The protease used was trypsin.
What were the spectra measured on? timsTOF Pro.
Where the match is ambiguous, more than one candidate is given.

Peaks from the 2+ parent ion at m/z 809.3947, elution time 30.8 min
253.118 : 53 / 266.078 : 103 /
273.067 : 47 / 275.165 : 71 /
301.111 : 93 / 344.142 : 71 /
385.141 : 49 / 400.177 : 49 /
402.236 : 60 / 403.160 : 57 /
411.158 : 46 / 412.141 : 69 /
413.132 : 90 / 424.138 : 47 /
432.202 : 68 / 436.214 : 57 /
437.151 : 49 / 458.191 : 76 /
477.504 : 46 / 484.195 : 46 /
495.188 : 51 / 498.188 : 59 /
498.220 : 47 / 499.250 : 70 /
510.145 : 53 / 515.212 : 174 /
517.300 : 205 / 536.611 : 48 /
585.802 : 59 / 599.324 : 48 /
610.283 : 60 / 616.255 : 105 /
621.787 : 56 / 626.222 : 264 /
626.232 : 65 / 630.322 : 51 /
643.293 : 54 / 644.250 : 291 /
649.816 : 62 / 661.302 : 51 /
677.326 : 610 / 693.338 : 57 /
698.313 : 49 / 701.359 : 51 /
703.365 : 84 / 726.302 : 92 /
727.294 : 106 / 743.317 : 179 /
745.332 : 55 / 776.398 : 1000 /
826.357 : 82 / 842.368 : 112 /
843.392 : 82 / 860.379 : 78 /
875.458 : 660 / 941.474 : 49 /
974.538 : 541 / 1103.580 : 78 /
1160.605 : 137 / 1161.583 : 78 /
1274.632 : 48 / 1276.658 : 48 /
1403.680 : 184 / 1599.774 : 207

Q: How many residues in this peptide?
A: Residue count: 14.

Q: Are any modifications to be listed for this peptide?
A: Yes, the peptide carries carbamidomethylation on C10.

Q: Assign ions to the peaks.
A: 517.300: y4; 677.326: y5 +C[Carbamidomethyl]; 776.398: y6 +V; 875.458: y7 +V; 974.538: y8 +V; 1103.580: y9 +E; 1160.605: y10 +G; 1274.632: y11 +N; 1403.680: y12 +E; 344.142: b3 +DVE; 458.191: b4 +N; 515.212: b5 +G; 644.250: b6 +E; 743.317: b7 +V; 941.474: b9 +VV; 693.338: y12-H2O(2+); 498.188: b5-NH3; 626.232: b6-H2O; 726.302: b7-NH3; 616.255: a6

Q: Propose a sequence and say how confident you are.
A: DVENGEVVVC[Carbamidomethyl]EIQK [confident]

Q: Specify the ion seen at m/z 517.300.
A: The peak at m/z 517.300 is assigned to y4, which represents the last 4 residues (EIQK), charge 1+.

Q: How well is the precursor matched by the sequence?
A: Error in ppm: +2.0 (calculated m/z 809.3931).